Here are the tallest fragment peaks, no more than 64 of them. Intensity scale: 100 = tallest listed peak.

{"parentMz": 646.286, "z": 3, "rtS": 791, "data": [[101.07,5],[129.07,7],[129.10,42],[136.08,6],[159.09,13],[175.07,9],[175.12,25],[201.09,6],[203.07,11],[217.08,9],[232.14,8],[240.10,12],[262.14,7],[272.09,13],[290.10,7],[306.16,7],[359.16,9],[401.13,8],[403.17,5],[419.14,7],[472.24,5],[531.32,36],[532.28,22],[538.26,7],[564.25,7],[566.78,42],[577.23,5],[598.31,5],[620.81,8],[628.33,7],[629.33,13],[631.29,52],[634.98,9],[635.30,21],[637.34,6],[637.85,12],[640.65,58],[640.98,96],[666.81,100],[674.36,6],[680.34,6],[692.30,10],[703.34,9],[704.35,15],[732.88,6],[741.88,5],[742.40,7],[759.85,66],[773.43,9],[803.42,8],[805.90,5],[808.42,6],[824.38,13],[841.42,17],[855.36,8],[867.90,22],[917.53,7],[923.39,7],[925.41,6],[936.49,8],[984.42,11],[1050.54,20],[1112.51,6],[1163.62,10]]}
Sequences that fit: {"SDSEWAEGSEGGRVEEGR": "99%"}
Chemical formula: C77H117N25O34; Cleavages seen: 10 of 17; Taxon: Acididesulfobacillus acetoxydans
Labelled peaks: {"666.81": "y13(2+)", "759.85": "y14(2+)", "631.29": "y12(2+)", "566.78": "y11(2+)", "175.12": "y1", "867.90": "y16(2+)", "159.09": "W immonium", "824.38": "y15(2+)", "272.09": "b3-H2O", "203.07": "b2", "175.07": "a2", "217.08": "internal SE", "232.14": "y2", "401.13": "b4-H2O", "538.26": "y10(2+)", "290.10": "b3", "419.14": "b4", "201.09": "internal AE", "925.41": "y17(2+)"}

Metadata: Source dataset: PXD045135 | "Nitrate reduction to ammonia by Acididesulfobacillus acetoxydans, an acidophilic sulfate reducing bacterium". The biological material was derived from Acididesulfobacillus acetoxydans. Sample conditions: strain: DSM 29876; material: cells; medium: anoxic basal medium with glycerol and yeast extract; time: mid-exponential phase; treatment: nitrate as electron acceptor (20 mM nitrate). Enzyme used for proteolysis: trypsin. Setup: Orbitrap Exploris 480, HCD.